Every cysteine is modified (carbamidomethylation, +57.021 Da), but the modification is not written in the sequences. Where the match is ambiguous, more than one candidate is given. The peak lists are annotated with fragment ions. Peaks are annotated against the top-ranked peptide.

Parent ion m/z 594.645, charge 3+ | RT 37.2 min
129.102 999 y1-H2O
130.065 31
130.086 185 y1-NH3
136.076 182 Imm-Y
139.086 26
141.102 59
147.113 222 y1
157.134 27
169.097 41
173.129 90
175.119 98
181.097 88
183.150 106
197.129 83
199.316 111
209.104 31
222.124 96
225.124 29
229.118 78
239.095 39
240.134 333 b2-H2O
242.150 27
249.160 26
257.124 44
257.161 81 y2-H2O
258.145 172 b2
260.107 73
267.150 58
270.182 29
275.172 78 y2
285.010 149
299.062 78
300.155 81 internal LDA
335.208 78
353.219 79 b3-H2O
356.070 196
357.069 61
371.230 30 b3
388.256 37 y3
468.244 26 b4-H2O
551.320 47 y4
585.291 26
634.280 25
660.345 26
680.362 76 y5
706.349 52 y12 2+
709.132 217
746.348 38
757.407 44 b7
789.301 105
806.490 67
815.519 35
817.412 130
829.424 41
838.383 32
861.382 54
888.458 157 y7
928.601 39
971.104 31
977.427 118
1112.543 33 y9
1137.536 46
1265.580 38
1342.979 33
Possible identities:
1) EKLDALSHAHEYLQK (99%)
Chemical formula: C79H124N22O25
Source protein: Putative gelsolin (G4VIJ1)
Protein's organism: Schistosoma mansoni
Order not shown by the fragments: E1-K2, D4-L6, A9-H10

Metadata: Species: Schistosoma mansoni. Sample details: material: esophageal fragment; time: adult, 45 days after mouse infection. The proteins underwent trypsin digestion.